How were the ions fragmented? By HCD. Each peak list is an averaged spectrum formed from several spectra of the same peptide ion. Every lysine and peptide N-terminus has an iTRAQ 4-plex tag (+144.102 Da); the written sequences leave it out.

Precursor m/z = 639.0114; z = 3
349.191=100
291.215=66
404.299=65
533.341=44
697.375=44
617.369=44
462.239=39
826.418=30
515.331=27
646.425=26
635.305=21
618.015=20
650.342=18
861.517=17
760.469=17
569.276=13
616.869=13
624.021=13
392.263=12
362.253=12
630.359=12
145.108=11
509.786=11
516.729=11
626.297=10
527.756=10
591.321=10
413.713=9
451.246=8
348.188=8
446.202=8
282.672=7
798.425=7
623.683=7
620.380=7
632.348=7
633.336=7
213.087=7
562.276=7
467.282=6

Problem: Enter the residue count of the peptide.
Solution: 14 amino acid residues.

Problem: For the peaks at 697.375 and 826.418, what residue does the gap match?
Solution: Observed difference: 129.043. Matching residue: glutamate (E). Residue mass: 129.043.

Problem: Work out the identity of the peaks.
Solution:
ion	m/z
tag ion	145.108
internal PD	213.087
b4-H2O 2+	282.672
y1	291.215
b5 2+	349.191
y2	404.299
b6 2+	413.713
b7 2+	462.239
b3-H2O	467.282
y3-H2O	515.331
b8 2+	527.756
y3	533.341
b9-H2O 2+	569.276
b10-H2O 2+	626.297
prec-NH3 3+	633.336
b10 2+	635.305
y4	646.425
b5	697.375
y5	760.469
a6	798.425
b6	826.418
y6	861.517

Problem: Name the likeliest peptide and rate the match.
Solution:
#1 RPSPDEPMTNLELK (prob. 0.99)

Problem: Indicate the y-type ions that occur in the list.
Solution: y1, y2, y3, y4, y5 and y6.

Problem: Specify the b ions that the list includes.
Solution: b5, b6, b7, b8 and b10.

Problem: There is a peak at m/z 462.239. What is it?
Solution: The peak at m/z 462.239 belongs to b7 2+, i.e. the first 7 residues (RPSPDEP), charge 2+.